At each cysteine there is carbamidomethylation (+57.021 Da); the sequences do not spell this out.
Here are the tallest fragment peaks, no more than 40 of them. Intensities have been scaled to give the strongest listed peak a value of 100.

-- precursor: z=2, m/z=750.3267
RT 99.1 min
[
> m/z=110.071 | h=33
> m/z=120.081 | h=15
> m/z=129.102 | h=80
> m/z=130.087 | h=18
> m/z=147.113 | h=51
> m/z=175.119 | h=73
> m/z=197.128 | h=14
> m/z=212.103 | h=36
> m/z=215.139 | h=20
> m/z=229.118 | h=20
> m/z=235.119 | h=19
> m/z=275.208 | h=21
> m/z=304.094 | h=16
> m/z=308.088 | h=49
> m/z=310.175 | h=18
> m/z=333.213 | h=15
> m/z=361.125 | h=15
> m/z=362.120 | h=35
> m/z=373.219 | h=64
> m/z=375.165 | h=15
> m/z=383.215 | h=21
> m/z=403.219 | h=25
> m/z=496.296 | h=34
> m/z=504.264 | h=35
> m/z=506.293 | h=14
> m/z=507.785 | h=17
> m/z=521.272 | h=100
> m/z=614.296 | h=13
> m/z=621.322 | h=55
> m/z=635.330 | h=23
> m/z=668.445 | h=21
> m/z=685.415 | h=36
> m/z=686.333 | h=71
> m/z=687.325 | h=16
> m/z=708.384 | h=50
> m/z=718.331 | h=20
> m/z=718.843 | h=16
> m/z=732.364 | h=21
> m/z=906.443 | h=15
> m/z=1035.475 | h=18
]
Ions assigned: 175.119: y1 +R | 383.215: y3 +HA | 496.296: y4 +I | 708.384: y6 +PD | 906.443: y8-64 | 110.071: imm. H
Best match: GDVEEDM(ox)PDIHAR
Match confidence: 90%
Close rivals: -
Molecular formula: C60H94N18O25S
Calculated mass: 1498.6358 Da
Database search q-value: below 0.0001
From protein: Fibrinogen alpha chain (fga, B8A5L6)
Position in protein: 425-437
Taxon: Danio rerio
Observed mass: 1498.639 Da

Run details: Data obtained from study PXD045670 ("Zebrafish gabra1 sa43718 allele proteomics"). The sample analysed here came from Danio rerio. Conditions of this sample: material: whole brain homogenate. Digestion was done with trypsin. Run on Q Exactive.